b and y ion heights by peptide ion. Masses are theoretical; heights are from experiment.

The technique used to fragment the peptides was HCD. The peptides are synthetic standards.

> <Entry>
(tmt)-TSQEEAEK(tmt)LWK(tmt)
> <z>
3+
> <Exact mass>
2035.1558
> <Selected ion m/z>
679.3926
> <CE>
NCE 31
331.218: 45 = b1
376.276: 70 = y1
418.250: 20 = b2
516.852: 100 = y4^2
546.308: 20 = b3
562.355: 90 = y2
581.373: 20 = y5^2
616.892: 90 = y6^2
675.351: 25 = b4
675.439: 45 = y3
681.369: 95 = b8^2
737.911: 85 = b9^2
745.935: 25 = y8^2
804.394: 50 = b5
809.964: 20 = y9^2
830.951: 40 = b10^2
853.480: 80 = y10^2
875.431: 20 = b6
1004.473: 45 = b7
1032.697: 10 = y4
1161.740: 5 = y5

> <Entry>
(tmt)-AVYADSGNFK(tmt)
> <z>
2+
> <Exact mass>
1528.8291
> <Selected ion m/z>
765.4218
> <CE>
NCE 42
301.207: 100 = b1
376.276: 29 = y1
400.276: 58 = b2
523.344: 14 = y2
563.339: 26 = b3
634.376: 9 = b4
637.387: 6 = y3
694.409: 7 = y4
749.403: 24 = b5
781.441: 16 = y5
836.435: 4 = b6
893.457: 4 = b7
896.468: 6 = y6
967.505: 6 = y7
1007.500: 5 = b8
1130.568: 5 = y8
1154.568: 1 = b9
1229.636: 2 = y9

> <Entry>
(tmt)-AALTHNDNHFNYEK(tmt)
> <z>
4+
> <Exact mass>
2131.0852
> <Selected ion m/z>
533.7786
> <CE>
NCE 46
301.207: 43 = b1
362.221: 15 = b5^2
372.244: 100 = b2
376.276: 63 = y1
419.243: 17 = b6^2
476.756: 40 = b7^2
485.328: 79 = b3
505.318: 43 = y2
533.778: 25 = b8^2
586.376: 68 = b4
602.307: 5 = b9^2
668.382: 23 = y3
723.435: 7 = b5
782.425: 17 = y4
837.478: 3 = b6
929.493: 5 = y5
952.505: 7 = b7
1066.552: 9 = y6

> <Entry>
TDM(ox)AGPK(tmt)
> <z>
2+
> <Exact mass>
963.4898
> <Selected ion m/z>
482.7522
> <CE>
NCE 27
217.082: 6 = b2
364.117: 38 = b3
374.715: 51 = y5^2
376.276: 10 = y1
432.228: 6 = y6^2
435.154: 18 = b4
473.328: 97 = y2
492.176: 18 = b5
530.350: 100 = y3
601.387: 66 = y4
748.422: 3 = y5

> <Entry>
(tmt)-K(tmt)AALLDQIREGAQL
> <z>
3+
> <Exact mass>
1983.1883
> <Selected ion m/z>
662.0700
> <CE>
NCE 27
132.102: 9 = y1
260.160: 7 = y2
294.218: 11 = b1^2
329.736: 14 = b2^2
331.198: 1 = y3
365.255: 43 = b3^2
421.797: 54 = b4^2
478.339: 45 = b5^2
535.852: 100 = b6^2
587.428: 2 = b1
599.882: 26 = b7^2
673.363: 10 = y6
734.474: 5 = b9^2
786.447: 8 = y7
827.506: 3 = b11^2
863.025: 12 = b12^2
927.054: 13 = b13^2
1029.532: 15 = y9
1142.616: 9 = y10
1255.700: 4 = y11
1326.738: 2 = y12

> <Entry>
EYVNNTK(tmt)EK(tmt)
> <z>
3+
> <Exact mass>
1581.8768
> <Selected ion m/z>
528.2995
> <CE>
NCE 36
293.113: 18 = b2
376.276: 15 = y1
392.182: 1 = b3
431.792: 26 = y3^2
482.316: 35 = y4^2
505.318: 21 = y2
539.337: 43 = y5^2
596.359: 100 = y6^2
645.893: 53 = y7^2
727.424: 2 = y8^2

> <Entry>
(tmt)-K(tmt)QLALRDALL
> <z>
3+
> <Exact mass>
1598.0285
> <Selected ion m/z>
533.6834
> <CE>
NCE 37
132.102: 38 = y1
245.186: 17 = y2
294.218: 48 = b1^2
358.247: 59 = b2^2
414.789: 45 = b3^2
450.308: 100 = b4^2
506.850: 59 = b5^2
584.900: 7 = b6^2
587.351: 7 = y5
587.428: 7 = b1
642.414: 38 = b7^2
677.932: 17 = b8^2
700.435: 14 = y6
715.487: 3 = b2
734.474: 7 = b9^2
771.472: 38 = y7
884.556: 24 = y8
1012.615: 28 = y9

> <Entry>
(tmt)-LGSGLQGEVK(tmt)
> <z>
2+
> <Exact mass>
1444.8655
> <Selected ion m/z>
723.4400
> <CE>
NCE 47
343.254: 83 = b1
376.276: 100 = y1
400.276: 56 = b2
475.344: 44 = y2
487.308: 53 = b3
544.329: 90 = b4
604.387: 7 = y3
657.413: 31 = b5
661.408: 27 = y4
785.472: 21 = b6
789.467: 4 = y5
842.493: 13 = b7
902.551: 3 = y6
959.572: 2 = y7
971.536: 12 = b8
1103.626: 4 = y9

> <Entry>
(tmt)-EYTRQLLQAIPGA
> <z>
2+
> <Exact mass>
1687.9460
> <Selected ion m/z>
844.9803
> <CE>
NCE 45
147.076: 6 = y2
244.129: 100 = y3
357.213: 2 = y4
510.787: 98 = b6^2
567.329: 42 = b7^2
631.359: 31 = b8^2
779.425: 14 = b4
907.484: 50 = b5
1020.568: 33 = b6
1133.652: 22 = b7
1261.710: 16 = b8
1332.747: 3 = b9

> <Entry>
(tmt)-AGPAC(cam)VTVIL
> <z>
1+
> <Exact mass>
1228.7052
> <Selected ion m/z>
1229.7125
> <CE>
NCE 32
301.207: 26 = b1
358.229: 22 = b2
455.282: 3 = b3
526.319: 26 = b4
686.349: 71 = b5
785.418: 61 = b6
886.465: 100 = b7
929.512: 3 = y9
985.534: 98 = b8
1098.618: 58 = b9

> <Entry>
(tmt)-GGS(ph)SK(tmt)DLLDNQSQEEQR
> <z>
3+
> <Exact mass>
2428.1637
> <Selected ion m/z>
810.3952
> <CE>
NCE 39
175.119: 99 = y1
287.192: 18 = b1
303.178: 100 = y2
344.213: 19 = b2
432.220: 39 = y3
478.254: 9 = b5^2
535.768: 28 = b6^2
561.263: 9 = y4
592.310: 16 = b7^2
689.321: 15 = y5
706.365: 16 = b9^2
776.353: 26 = y6
904.412: 15 = y7
1018.455: 80 = y8
1133.482: 20 = y9
1246.566: 10 = y10
1359.650: 21 = y11

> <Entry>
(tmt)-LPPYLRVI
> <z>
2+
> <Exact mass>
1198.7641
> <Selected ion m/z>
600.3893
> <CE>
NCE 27
231.170: 2 = y2
343.254: 88 = b1
429.266: 17 = y7^2
440.307: 2 = b2
485.308: 24 = b6^2
534.842: 15 = b7^2
700.423: 5 = b4
760.472: 3 = y6
813.507: 2 = b5
857.524: 100 = y7